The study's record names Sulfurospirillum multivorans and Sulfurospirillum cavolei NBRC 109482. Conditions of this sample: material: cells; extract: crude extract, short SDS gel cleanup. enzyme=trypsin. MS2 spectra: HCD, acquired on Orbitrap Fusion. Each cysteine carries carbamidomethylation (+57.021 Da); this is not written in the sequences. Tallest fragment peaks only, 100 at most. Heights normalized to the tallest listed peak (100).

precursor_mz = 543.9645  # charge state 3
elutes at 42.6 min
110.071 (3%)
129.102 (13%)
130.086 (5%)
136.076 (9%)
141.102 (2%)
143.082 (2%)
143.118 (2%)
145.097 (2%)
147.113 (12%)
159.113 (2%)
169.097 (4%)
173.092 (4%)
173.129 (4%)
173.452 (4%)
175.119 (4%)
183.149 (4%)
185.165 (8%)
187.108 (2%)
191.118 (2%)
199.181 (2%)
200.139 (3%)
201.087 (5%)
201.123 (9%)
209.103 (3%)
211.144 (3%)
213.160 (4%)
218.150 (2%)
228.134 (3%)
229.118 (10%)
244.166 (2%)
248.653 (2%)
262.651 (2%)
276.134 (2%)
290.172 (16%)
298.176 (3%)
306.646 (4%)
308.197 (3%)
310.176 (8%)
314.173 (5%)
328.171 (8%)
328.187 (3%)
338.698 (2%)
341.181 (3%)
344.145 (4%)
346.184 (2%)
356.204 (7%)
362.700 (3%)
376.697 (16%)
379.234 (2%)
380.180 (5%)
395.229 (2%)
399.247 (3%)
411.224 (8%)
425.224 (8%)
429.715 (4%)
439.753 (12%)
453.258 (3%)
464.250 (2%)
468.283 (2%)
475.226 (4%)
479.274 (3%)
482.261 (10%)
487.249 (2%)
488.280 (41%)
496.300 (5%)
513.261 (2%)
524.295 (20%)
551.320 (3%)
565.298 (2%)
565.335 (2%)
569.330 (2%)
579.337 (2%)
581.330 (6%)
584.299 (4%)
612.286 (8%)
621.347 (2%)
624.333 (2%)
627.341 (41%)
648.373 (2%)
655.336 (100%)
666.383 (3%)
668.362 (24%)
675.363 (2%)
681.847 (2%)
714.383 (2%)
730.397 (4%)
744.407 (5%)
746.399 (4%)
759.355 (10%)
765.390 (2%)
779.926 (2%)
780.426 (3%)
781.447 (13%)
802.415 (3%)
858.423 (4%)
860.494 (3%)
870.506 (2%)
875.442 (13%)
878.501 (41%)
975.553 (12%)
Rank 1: AAGRPAMPPLSVATYK 0.99
Modifications: none
Chemical formula: C73H120N20O20S
Theoretical neutral mass: 1628.8708 Da
Mass error: +0.5 ppm
Explained intensity: 71%
From protein: RND efflux system, membrane fusion protein CmeA (SMUL_1359, A0AA86AKT9)
Precursor neutral mass: 1628.872 Da
Stretches of unproven order: G3-R4
Labelled peaks:
- 129.102: y1-H2O+
- 130.086: y1-NH3+
- 136.076: imm. Y
- 141.102: int PA-CO
- 143.082: b2+
- 145.097: int AT-CO
- 147.113: y1+
- 159.113: int SV-CO
- 169.097: int PA
- 173.092: int AT
- 173.129: int LS-CO
- 183.149: int PL-CO
- 187.108: int SV
- 201.123: int LS
- 211.144: int PL
- 262.651: b6++
- 298.176: int PLS
- 308.197: int PPL
- 310.176: y2+
- 328.171: b7++
- 356.204: b4+
- 376.697: b8++
- 395.229: int PPLS
- 411.224: y3+
- 425.224: b9++
- 439.753: y8++
- 453.258: b5+
- 464.250: y4-H2O+
- 468.283: int PLSVA
- 479.274: y9-H2O++
- 482.261: y4+
- 488.280: y9++
- 496.300: a6+
- 524.295: b6+
- 565.335: int PPLSVA
- 569.330: int PLSVAT
- 581.330: y5+
- 627.341: a7+
- 655.336: b7+
- 668.362: y6+
- 744.407: y14++
- 779.926: y15++
- 780.426: y15++ M+1
- 781.447: y7+
- 860.494: y8-H2O+
- 878.501: y8+
- 975.553: y9+